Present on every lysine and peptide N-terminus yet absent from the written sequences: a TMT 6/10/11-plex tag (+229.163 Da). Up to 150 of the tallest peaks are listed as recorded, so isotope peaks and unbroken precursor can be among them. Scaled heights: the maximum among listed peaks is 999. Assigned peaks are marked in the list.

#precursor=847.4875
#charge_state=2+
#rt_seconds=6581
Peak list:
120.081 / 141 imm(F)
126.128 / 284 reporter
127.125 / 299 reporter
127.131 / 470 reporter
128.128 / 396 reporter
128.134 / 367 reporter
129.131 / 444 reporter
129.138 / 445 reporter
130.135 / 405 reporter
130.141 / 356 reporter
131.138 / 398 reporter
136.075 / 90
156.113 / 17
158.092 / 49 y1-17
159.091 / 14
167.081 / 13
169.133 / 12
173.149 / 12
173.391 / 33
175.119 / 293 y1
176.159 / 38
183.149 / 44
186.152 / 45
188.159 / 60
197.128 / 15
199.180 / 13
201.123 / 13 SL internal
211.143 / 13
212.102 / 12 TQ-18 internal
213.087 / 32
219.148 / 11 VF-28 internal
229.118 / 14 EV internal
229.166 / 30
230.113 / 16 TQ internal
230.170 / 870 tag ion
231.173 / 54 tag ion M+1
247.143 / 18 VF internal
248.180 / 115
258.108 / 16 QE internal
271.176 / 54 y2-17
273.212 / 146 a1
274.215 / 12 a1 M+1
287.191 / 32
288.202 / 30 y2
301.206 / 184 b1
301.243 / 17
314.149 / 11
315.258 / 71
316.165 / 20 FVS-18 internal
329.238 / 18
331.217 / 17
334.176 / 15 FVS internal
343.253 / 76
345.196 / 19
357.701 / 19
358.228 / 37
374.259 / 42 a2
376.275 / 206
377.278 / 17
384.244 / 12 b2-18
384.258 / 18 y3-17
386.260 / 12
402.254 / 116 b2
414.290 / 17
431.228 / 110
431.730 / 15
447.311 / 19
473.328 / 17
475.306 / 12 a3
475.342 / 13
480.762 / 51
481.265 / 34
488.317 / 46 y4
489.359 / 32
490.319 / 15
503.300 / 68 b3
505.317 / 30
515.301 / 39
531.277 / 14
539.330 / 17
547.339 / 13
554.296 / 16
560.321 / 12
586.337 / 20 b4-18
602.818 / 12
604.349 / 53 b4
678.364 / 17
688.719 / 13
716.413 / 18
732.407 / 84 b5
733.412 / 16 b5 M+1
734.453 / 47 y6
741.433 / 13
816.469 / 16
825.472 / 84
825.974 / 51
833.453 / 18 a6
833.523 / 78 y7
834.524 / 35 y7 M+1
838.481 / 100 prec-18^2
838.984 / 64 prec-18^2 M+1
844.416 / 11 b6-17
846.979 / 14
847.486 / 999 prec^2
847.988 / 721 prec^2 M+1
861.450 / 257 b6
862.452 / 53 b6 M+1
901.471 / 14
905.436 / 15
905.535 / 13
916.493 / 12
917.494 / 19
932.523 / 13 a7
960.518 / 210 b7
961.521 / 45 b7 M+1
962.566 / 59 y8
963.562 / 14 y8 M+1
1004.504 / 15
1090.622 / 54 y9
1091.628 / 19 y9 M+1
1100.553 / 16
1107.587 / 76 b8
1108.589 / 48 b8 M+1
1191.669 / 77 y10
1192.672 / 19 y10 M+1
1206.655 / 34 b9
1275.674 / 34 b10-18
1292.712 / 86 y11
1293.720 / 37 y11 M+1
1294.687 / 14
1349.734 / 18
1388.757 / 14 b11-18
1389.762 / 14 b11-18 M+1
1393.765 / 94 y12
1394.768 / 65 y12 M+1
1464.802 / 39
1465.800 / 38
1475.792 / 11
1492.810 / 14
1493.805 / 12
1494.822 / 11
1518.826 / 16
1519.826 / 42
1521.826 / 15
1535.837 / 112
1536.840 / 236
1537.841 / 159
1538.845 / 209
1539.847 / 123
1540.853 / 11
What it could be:
- ATTTQEVFVSLLR [near certain]
Modifications: only the fixed ones | Chemical formula: C73[13C]4H129N18[15N]O23 | Monoisotopic mass: 1692.9613 Da | Error: -0.5 ppm | Explained intensity: 76% | Backbone bonds with an ion: 11 of 12 | Protein match: PP2C-like domain-containing protein CG9801 (CG9801, Q0KIA2) | Location: 332-344 | Residues the ladder does not order: S10-L11

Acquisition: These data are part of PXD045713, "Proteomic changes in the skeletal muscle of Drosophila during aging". The biological material was derived from Drosophila melanogaster. Sample conditions: run type: fraction series; strain: w1118; material: thorax (skeletal muscle), male; mixed conditions: age 1 week and 8 weeks; fraction: 2. The digesting enzyme was trypsin. Fragmentation by HCD; spectra measured on Orbitrap Fusion.